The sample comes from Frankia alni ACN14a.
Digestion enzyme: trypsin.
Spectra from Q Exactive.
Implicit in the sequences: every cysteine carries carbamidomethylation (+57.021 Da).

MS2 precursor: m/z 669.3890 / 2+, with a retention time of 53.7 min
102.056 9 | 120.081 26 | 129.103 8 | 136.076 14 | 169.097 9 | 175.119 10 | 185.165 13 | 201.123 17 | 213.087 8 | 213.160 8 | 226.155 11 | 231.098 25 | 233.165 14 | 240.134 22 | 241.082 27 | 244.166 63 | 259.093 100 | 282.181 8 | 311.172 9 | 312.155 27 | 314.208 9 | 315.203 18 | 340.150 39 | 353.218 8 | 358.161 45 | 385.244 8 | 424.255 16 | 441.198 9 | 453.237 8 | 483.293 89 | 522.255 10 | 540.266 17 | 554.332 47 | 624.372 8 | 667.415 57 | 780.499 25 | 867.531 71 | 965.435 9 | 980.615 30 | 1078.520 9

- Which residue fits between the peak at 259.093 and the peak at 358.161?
  The interval measures 99.068 and matches valine (V), residue mass 99.068.

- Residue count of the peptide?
  13 residues long.

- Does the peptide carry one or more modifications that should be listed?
  No.

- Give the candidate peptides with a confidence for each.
  EEVLSILAPAAPK (very strong, 99%)

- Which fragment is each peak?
  102.056: a1, 129.103: y1-18, 169.097: AP internal, 185.165: VL-28 internal, 201.123: LS internal, 213.160: VL internal, 226.155: y2-18, 231.098: a2, 240.134: APA internal, 241.082: b2-18, 244.166: y2, 259.093: b2, 282.181: LAP internal, 311.172: APAA internal, 314.208: LSI internal, 315.203: y3, 340.150: b3-18, 353.218: LAPA internal, 358.161: b3, 385.244: SILA internal, 453.237: b4-18, 483.293: y5, 540.266: b5-18, 554.332: y6, 667.415: y7, 780.499: y8, 867.531: y9, 980.615: y10

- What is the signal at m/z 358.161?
  m/z 358.161 represents b3, namely the first 3 residues (EEV), charge 1+.

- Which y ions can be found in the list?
  y2, y3, y5, y6, y7, y8, y9 and y10.

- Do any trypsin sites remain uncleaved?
  Missed cleavages: none.

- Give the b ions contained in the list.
  b2 and b3.